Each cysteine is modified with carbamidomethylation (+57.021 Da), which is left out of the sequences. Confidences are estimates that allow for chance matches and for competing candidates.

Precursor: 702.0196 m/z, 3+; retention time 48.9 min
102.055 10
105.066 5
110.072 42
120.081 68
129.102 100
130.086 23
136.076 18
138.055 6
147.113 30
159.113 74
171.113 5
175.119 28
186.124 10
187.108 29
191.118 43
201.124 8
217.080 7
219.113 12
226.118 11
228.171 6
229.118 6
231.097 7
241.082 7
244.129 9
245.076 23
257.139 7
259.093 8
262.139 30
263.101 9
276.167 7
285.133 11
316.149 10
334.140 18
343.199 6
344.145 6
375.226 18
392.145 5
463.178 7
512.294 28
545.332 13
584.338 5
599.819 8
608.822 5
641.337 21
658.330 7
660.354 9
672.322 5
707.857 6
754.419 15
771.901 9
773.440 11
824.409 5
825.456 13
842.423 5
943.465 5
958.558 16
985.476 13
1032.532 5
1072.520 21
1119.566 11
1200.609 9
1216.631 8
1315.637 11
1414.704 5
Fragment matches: y(1) +R = 175.12, y(2) +T = 276.17, y(4) +HV = 512.29, y(5) +E = 641.34, y(6) +L = 754.42, y(7) +A = 825.46, y(8) +C = 985.48, y(9) +S = 1072.52, y(10) +K = 1200.61, y(11) +D = 1315.64, y(11)(2+) = 658.33, y(12) +V = 1414.70, y(12)(2+) = 707.86, y(13)(2+) +K = 771.90, y(16)(2+) +DEV = 943.47, b(2) +AF = 219.11, b(3) +D = 334.14, b(4) +E = 463.18, b(9) = 1032.53, b(10) +S = 1119.57, a(2) = 191.12, internal-VT = 201.12, internal-DE-CO = 217.08, internal-VK = 228.17, internal-EV = 229.12, internal-DK = 244.13, internal-DE = 245.08, internal-FD = 263.10, internal-KVD = 343.20, internal-DEV = 344.15, internal-FDE = 392.15, immonium E = 102.06, immonium H = 110.07, immonium F = 120.08
Possible sequences:
  AFDEVKVDKSCALEHVTR - 99%
Mods: only the fixed ones
Precursor error: -2.3 ppm
Matched intensity: 50%
Bonds covered: 15 of 17
Species: Homo sapiens
Neutral mass: 2103.037 Da
Residues whose order the peaks leave open: A1-F2, H15-V16

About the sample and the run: Biological source: Homo sapiens. Sample details: material: primary fibroblasts; treatment: untreated control; extract: cytoplasmic fraction; method: LC-MS/MS data-dependent, Q Exactive, label-free. Digested with trypsin. The fragments were produced by HCD.